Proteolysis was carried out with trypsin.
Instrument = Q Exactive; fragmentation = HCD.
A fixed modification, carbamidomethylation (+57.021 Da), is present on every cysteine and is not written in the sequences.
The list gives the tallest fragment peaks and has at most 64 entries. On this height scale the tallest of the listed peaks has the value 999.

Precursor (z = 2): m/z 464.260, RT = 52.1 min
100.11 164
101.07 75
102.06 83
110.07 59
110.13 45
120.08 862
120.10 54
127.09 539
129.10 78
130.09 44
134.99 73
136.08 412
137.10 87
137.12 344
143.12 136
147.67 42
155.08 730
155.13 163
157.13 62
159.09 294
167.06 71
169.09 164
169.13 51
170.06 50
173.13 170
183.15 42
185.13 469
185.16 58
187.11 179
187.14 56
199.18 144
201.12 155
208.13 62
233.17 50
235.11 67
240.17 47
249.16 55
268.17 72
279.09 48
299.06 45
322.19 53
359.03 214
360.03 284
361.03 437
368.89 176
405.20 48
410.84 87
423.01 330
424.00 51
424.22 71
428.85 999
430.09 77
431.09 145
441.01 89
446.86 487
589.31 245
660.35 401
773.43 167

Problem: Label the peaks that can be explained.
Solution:
ion	m/z
y1	185.13
y4	589.31
y5	660.35
y6	773.43
b2	155.08
b3	268.17
a2	127.09
a3	240.17
internal AFW	405.20
immonium F	120.08
immonium W	159.09

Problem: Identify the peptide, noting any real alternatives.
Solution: GPIAFWAR[+10.0083] - fairly high

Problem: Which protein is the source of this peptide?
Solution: Melanoma-associated antigen D2 (MAGED2, Q9UNF1, Homo sapiens), residues 220 to 227.